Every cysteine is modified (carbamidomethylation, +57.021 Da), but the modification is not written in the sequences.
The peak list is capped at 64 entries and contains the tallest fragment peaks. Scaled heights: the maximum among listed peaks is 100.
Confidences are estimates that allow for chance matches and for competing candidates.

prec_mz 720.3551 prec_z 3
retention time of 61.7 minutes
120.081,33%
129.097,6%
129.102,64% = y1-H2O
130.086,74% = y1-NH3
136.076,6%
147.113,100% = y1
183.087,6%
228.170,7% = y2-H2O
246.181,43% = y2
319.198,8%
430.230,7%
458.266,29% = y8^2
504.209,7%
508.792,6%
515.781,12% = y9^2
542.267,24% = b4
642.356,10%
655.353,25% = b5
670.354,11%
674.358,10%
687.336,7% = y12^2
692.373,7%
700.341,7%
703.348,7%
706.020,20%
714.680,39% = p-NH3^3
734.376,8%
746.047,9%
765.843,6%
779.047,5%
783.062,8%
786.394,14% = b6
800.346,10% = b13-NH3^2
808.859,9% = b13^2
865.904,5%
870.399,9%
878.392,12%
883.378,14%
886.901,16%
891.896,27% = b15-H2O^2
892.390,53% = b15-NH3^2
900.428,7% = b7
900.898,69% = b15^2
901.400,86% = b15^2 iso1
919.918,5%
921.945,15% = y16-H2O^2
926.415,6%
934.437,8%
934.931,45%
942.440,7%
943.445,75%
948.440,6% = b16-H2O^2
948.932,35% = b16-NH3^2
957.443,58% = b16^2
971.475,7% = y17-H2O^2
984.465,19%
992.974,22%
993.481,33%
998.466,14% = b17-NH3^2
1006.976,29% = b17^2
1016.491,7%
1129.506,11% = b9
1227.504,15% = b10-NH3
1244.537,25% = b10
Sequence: [+43.0058]-RVNELMNNDDERSPSIVK
Estimated probability: 60%
Neutral mass: 2158.043 Da

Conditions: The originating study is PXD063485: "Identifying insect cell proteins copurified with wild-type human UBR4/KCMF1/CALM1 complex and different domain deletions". Source organism: Trichoplusia ni. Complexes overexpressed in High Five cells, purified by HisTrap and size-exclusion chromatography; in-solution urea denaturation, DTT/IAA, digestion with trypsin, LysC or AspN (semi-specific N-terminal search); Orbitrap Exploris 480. Experimental condition: strain: High Five cells; material: purified recombinant human UBR4/KCMF1/CALM1 complex with copurified insect proteins; extract: HisTrap affinity and size-exclusion purification. Digestion: trypsin. Peptides were fragmented with HCD and the spectra were recorded on Orbitrap Exploris 480.